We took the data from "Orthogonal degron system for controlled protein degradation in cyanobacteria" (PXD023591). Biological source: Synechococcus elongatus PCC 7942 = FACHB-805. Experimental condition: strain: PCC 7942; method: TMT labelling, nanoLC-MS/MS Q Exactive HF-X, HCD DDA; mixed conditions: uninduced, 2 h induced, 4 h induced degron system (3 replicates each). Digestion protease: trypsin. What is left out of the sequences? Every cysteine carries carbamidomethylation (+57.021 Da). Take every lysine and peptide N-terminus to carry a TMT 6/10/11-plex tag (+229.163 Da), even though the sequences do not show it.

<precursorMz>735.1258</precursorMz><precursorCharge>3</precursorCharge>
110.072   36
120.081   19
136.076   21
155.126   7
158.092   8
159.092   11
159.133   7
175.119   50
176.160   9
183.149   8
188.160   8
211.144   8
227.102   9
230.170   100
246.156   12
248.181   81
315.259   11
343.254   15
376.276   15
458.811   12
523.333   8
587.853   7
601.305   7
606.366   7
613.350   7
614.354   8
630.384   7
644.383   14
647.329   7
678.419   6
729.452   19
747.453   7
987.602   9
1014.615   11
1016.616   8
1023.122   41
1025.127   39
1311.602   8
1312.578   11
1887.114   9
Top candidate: LKTVEEELASLKR, probability 90%
Modified residues: only the fixed ones
Elemental formula: C90[13C]12H178N21[15N]3O28
Precursor mass error: -0.0 ppm
Intensity explained: 35%
Cleavages seen: 5 of 12
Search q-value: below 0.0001
Protein's organism: Synechococcus elongatus
Neutral mass: 2202.356 Da
Annotated peaks:
y1+: 175.119
y6++: 458.811
y7++: 523.333
y8++: 587.853
b1+: 343.254
b7++: 644.383
y1-NH3+: 158.092
a1+: 315.259
parent-NH3+++: 729.452
cleaved tag: 230.170